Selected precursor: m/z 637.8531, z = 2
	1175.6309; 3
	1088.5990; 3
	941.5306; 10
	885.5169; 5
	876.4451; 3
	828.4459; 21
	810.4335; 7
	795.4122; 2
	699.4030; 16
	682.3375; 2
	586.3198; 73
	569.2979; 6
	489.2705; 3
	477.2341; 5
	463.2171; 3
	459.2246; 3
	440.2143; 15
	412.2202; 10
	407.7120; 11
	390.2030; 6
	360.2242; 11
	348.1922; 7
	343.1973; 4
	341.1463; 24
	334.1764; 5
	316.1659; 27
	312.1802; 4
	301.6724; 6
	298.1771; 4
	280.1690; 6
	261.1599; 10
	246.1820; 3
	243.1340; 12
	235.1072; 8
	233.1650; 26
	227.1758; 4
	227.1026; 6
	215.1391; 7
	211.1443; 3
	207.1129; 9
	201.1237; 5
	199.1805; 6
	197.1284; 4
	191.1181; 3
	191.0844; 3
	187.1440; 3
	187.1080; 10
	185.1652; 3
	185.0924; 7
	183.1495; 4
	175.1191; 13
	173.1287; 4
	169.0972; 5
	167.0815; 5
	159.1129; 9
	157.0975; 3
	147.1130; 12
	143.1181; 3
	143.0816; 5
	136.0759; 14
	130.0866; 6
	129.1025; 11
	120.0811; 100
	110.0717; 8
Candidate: VSFIEIPENVK - 0.99
Mods: none; Molecular formula: C59H95N13O18; Precursor error: -0.1 ppm; Intensity explained: 76%; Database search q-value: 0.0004; Observed mass: 1273.692 Da; Order not fixed by the main ion series: none
Marked peaks: 120.08 = Imm-F, 129.10 = y1-H2O, 130.09 = y1-NH3, 147.11 = y1, 159.11 = a2, 169.10 = b2-H2O, 183.15 = IP-CO internal, 187.11 = b2, 207.11 = SF-CO internal, 211.14 = IP internal, 215.14 = IE-CO internal, 227.10 = PE internal, 233.17 = FI-CO internal, 235.11 = SF internal, 243.13 = IE internal, 246.18 = y2, 261.16 = FI internal, 316.17 = b3-H2O, 334.18 = b3, 341.15 = PEN internal, 343.20 = y3-NH3, 348.19 = SFI internal, 360.22 = y3, 390.20 = FIE internal, 440.21 = PENV internal, 477.23 = SFIE internal, 489.27 = y4, 569.30 = y5-NH3, 586.32 = y5, 699.40 = y6, 810.43 = y7-H2O, 828.45 = y7, 941.53 = y8, 1088.60 = y9, 1175.63 = y10

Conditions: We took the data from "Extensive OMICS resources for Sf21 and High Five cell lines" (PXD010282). The study covers Spodoptera frugiperda and Trichoplusia ni. Digestion of the proteins employed trypsin. Note that fragments of known charge are reported as if singly charged.